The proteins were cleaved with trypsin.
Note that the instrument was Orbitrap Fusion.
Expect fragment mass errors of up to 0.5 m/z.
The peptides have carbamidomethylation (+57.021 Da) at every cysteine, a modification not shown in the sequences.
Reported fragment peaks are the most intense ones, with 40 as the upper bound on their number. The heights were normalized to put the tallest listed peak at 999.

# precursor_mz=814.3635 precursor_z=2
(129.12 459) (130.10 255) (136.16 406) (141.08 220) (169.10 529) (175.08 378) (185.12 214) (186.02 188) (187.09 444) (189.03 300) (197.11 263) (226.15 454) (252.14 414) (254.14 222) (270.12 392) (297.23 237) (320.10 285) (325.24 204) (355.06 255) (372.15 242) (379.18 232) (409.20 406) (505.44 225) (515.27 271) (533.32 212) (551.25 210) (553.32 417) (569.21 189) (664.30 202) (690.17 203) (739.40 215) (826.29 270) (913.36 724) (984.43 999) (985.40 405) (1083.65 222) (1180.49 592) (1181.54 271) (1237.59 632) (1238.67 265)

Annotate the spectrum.
y1 +R 175.08
y3 +SF 409.20
y6 +SQD 739.40
y7 +S 826.29
y8 +S 913.36
y9 +A 984.43
y10 +V 1083.65
y11 +P 1180.49
y12 +G 1237.59
b2 +GM 189.03
b3 +M 320.10
y10-H2O++ 533.32
y9 isotope 985.40
y11 isotope 1181.54
y12 isotope 1238.67

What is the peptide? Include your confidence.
{"GMMAGPVASSSQDSFR": "99%"}

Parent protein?
Ubiquitin carboxyl-terminal hydrolase MINDY (Mindy4, A0ABK0M5K7), residues 191 to 206; number of other genes with the same peptide: 1.

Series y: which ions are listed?
y1, y3, y6, y7, y8, y9, y10, y11 and y12.

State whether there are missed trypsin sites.
None.

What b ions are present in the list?
b2 and b3.